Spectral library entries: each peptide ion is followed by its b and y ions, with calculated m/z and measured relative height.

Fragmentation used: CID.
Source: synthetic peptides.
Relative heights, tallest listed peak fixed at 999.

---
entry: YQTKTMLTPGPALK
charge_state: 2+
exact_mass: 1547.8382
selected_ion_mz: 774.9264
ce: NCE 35
mz_array: [260.197,292.129,331.234,393.177,428.287,485.308,521.272,578.842,582.361,622.320,629.365,645.332,683.409,693.395,701.874,753.360,796.493,866.444,927.533,967.492,1028.581,1064.544,1121.566,1156.676,1257.724,1289.656,1385.782,1402.740]
intensity_array: [20,170,30,90,70,80,30,100,999,160,390,20,579,110,30,170,290,280,490,420,999,10,40,220,430,30,10,80]
label: ["y2","b2","y3","b3","y4","y5","b4","y11 2+","y6","b5","y12 2+","b12 2+","y7","y13 2+","b13 2+","b6","y8","b7","y9","b8","y10","b9","b10","y11","y12","b12","y13","b13"]

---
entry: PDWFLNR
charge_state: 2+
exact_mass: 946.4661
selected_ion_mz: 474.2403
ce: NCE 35
mz_array: [175.119,213.087,289.162,368.200,399.166,402.246,546.235,549.314,659.319,735.394,773.362,850.421]
intensity_array: [80,430,170,40,280,440,100,609,50,999,20,310]
label: ["y1","b2","y2","y5 2+","b3","y3","b4","y4","b5","y5","b6","y6"]

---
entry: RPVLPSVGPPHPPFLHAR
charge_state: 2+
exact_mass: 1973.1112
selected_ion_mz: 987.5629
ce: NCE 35
mz_array: [353.230,383.215,466.314,496.299,584.822,617.856,643.367,650.398,662.867,739.917,740.420,749.467,754.910,796.459,806.488,811.452,837.473,860.986,864.988,900.507,903.541,909.512,974.532,1000.594,1071.585,1137.653,1168.637,1225.659,1234.705,1324.727,1331.758,1411.759,1478.827,1508.812,1591.911,1621.896,1720.965,1728.970,1800.007,1818.017]
intensity_array: [11,34,68,23,23,23,11,45,23,34,79,68,114,114,170,45,556,23,295,420,11,840,34,23,45,999,318,318,34,102,11,34,57,431,125,102,193,45,261,261]
label: ["b3","y3","b4","y4","y10 2+","b12 2+","y5","b6","y12 2+","b14 2+","y6","b7","y14 2+","b15 2+","b8","y15 2+","y7","y16 2+","b16 2+","b17 2+","b9","y17 2+","y8","b10","y9","b11","y10","y11","b12","y12","b13","y13","b14","y14","b15","y15","y16","b16","b17","y17"]